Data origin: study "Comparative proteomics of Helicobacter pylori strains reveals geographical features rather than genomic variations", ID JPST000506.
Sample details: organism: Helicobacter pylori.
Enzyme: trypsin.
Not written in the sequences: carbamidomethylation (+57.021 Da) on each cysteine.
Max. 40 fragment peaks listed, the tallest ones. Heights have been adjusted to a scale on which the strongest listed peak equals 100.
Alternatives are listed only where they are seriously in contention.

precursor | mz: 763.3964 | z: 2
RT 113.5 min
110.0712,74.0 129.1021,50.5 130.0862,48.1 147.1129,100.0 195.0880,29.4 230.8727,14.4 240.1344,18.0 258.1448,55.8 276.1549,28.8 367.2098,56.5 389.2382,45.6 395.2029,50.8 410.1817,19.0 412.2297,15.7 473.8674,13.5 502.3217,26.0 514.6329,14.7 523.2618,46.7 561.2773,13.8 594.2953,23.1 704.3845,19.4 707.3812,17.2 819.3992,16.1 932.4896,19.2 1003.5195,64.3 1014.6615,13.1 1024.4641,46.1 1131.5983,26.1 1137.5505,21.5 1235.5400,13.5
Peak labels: y1 at 147.1129 | y2 at 276.1549 | y3 at 389.2382 | y4 at 502.3217 | y6 at 704.3845 | y7 at 819.3992 | y8 at 932.4896 | y9 at 1003.5195 | y10 at 1131.5983 | b3 at 258.1448 | b4 at 395.2029 | b5 at 523.2618 | b6 at 594.2953 | b7 at 707.3812 | b10 at 1024.4641 | b11 at 1137.5505 | y1-H2O at 129.1021 | y1-NH3 at 130.0862 | b3-H2O at 240.1344 | a4 at 367.2098 | internal-GH at 195.0880 | imm H at 110.0712
Candidates:
* ISGHQALDSDILEK: 99%
Molecular formula: C65H108N18O24; Monoisotopic mass: 1524.7784 Da; Observed mass: 1524.778 Da; Residues whose order the peaks leave open: I1-G3, S9-D10